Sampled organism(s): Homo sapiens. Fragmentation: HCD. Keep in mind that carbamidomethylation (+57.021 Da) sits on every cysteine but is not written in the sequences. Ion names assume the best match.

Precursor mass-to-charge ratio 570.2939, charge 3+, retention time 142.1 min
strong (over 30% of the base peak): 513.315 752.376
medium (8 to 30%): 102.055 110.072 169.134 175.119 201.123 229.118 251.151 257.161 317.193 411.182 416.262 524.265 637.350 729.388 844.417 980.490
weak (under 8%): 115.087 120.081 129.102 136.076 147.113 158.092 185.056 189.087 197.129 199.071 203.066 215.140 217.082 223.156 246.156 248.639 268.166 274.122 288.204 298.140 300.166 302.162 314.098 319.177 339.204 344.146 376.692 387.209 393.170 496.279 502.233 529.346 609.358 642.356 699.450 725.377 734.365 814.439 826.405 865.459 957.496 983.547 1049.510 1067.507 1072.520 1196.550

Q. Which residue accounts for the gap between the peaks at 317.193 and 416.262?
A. The step is 99.069; valine (V) has residue mass 99.068 and matches it.

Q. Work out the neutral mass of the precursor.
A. Result 1707.860 Da; calc: (m/z − 1.00728) × 3.

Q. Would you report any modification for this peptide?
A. No, none.

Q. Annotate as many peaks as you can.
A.
y1+ 175.119
y2+ 246.156
y3+ 317.193
y4+ 416.262
y5+ 513.315
y5++ 257.161
y6+ 642.356
y7+ 729.388
y8+ 844.417
y9+ 957.496
y10+ 1072.520
b2+ 251.151
b3+ 411.182
b4+ 524.265
b5+ 637.350
b5++ 319.177
b6+ 752.376
b6++ 376.692
b7+ 865.459
b8+ 980.490
y1-NH3+ 158.092
y3-NH3+ 300.166
y8-H2O+ 826.405
b3-H2O+ 393.170
b6-H2O+ 734.365
b9-H2O+ 1049.510
a2+ 223.156
a5+ 609.358
int PV-CO 169.134
int DS-H2O 185.056
int SE-CO 189.087
int PV 197.129
int SE-H2O 199.071
int LD-CO 201.123
int DS 203.066
int SE 217.082
int LD 229.118
int PVA 268.166
int LC 274.122
int PVAA 339.204
int DID 344.146
int LCL 387.209
int CLLD 502.233
imm E 102.055
imm H 110.072

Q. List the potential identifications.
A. HLCLLDIDSEPVAAR
Reliability: 99%